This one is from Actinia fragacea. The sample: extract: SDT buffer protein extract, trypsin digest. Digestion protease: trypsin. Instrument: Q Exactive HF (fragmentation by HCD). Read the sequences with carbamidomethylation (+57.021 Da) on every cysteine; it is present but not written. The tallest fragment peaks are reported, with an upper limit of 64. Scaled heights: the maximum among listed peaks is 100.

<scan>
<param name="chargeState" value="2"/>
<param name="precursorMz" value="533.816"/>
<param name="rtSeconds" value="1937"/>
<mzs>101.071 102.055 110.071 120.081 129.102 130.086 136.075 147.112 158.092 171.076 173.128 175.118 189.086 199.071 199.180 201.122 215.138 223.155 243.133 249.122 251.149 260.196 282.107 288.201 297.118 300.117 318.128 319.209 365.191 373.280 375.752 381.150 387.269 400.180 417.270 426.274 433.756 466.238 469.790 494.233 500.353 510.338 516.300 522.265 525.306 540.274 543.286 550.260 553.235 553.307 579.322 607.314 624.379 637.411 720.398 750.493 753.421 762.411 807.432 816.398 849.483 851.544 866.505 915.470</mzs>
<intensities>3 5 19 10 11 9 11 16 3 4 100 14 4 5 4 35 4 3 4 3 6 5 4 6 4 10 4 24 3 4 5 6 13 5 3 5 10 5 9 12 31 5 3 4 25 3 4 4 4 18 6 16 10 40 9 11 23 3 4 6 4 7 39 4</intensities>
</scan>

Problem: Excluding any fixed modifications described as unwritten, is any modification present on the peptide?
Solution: The answer is no.

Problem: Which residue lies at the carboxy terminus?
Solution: Lysine, symbol K.

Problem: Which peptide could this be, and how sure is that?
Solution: SLLENHLLK
Reliability: 99%

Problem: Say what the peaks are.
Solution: [(102.055, "Imm-E"), (110.071, "Imm-H"), (129.102, "y1-H2O"), (130.086, "y1-NH3"), (147.112, "y1"), (173.128, "a2"), (201.122, "b2"), (215.138, "int LE-CO"), (223.155, "int HL-CO"), (243.133, "int LE"), (251.149, "int HL"), (260.196, "y2"), (365.191, "int NHL"), (373.280, "y3"), (381.150, "int ENH"), (433.756, "y7^2"), (494.233, "int LENH"), (510.338, "y4"), (525.306, "parent-NH3^2"), (624.379, "y5"), (753.421, "y6"), (807.432, "b7"), (849.483, "y7-NH3"), (866.505, "y7")]

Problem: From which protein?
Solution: 14-3-3-like protein 2 (LOC116301142, A0A6P8IGQ7, Actinia tenebrosa), residues 101 to 109.

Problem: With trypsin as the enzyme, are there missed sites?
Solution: No site was missed.